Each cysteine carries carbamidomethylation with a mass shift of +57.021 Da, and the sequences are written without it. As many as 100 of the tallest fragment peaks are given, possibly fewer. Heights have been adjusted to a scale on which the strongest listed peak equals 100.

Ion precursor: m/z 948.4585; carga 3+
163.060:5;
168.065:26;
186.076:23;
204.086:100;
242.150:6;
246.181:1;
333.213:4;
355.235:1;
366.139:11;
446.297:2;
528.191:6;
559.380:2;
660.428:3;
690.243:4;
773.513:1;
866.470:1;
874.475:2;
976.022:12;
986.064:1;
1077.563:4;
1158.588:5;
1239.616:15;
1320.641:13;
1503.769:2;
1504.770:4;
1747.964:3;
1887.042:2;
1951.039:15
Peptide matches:
  LQLSNGN[+1095.3966]M[+15.9949]TLTLLSVK, probability 90%
Modifications: an N-glycan of composition HexNAc3Hex3 on N7 and oxidation on M8; Molecular formula: C117H203N23O55S; Theoretical neutral mass: 2842.3516 Da; Error: +0.7 ppm; Share of listed intensity explained: 93%; Bond coverage: 8 of 15; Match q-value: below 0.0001
Ion assignments: 168.065 [HexNAc-2H2O]; 186.076 [HexNAc-H2O]; 204.086 [HexNAc]; 242.150 [b2+]; 246.181 [y2+]; 333.213 [y3+]; 355.235 [b3+]; 366.139 [HexHexNAc]; 446.297 [y4+]; 528.191 [Hex2HexNAc]; 559.380 [y5+]; 660.428 [y6+]; 773.513 [y7+]; 874.475 [Y0++]; 976.022 [Y1++]; 1077.563 [Y2++]; 1158.588 [Y3++]; 1239.616 [Y4++]; 1320.641 [Y5++]; 1747.964 [Y0+]; 1951.039 [Y1+]

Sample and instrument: Enzyme: trypsin. The technique used to fragment the peptides was HCD.